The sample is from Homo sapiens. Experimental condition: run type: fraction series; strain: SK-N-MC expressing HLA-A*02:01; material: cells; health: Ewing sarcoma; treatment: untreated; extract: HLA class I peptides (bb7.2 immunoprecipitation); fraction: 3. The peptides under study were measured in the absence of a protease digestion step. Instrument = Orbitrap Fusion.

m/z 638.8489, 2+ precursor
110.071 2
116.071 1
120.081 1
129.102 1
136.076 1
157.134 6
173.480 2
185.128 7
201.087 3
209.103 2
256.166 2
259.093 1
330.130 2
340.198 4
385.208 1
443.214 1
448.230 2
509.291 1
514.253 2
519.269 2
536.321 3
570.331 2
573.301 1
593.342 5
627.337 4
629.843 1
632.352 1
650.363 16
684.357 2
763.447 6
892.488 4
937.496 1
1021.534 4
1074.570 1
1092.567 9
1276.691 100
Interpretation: ALAEELGGPVHAL, probability 99%
PTMs: none
Elemental formula: C57H93N15O18
Calculated monoisotopic mass: 1275.6823 Da
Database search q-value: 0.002
Protein: BolA-like protein 1 (BOLA1, Q9Y3E2)
Position in protein: 92-104
Protein's organism: Homo sapiens
Precursor neutral mass: 1275.683 Da
Order not shown by the fragments: A1-L2, P9-V10, H11-A12
Fragment assignments: 110.071 = imm(H); 157.134 = a2; 185.128 = b2; 201.087 = int(AE); 209.103 = int(HA); 256.166 = b3; 259.093 = int(EE); 330.130 = int(AEE); 340.198 = y3; 385.208 = b4; 443.214 = int(LAEE); 514.253 = b5; 536.321 = y5; 573.301 = b12^2+; 593.342 = y6; 627.337 = b6; 629.843 = parent-H2O^2+; 650.363 = y7; 684.357 = b7; 763.447 = y8; 892.488 = y9; 937.496 = b10; 1021.534 = y10; 1092.567 = y11; 1276.691 = parent